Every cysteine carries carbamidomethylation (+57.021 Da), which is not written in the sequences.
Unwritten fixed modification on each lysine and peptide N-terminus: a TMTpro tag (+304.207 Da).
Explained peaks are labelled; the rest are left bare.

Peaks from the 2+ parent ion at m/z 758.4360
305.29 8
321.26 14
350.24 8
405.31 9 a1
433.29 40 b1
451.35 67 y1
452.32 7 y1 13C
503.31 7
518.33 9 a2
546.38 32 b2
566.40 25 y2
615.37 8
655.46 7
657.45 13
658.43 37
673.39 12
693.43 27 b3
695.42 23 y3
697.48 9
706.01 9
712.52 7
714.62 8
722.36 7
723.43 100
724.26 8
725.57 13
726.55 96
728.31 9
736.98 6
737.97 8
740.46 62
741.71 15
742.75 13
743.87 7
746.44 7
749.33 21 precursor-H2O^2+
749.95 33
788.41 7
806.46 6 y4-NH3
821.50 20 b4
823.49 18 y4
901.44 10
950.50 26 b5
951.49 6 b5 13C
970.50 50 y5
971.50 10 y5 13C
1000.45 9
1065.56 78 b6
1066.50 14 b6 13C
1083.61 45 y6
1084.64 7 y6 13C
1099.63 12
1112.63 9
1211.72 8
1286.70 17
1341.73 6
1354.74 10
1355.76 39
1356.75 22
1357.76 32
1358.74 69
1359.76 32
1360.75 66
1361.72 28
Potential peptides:
  QIFQEDK, probability 0.99
Share of listed intensity explained: 37%
Bond coverage: 6 of 6
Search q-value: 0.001
Species: Homo sapiens
Order taken from the database: none

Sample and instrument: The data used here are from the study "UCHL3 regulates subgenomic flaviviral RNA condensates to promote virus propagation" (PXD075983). The biological source of the sample is Homo sapiens. The study asks which host proteins associate with Zika virus subgenomic flaviviral RNA (sfRNA) during infection. HEK293 cells expressing a BoxB-tagged sfRNA or a control RNA motif together with the BASU biotin ligase were infected with Zika virus or mock-infected, and biotinylated proteins were captured on streptavidin and quantified by isobaric-labelled LC-MS/MS. Experimental condition: strain: HEK293; material: streptavidin pulldown of cell lysate; extract: biotinylated proteins (BASU proximity labelling, streptavidin enrichment); mixed conditions: ZIKV sfRNA-BoxB or control RNA motif, Zika virus or mock infection. Enzymatic digestion was performed using trypsin. The peptide ions were fragmented by CID; the mass spectrometer was Q Exactive HF. Fragment masses are of low resolution, good to about 0.5 m/z.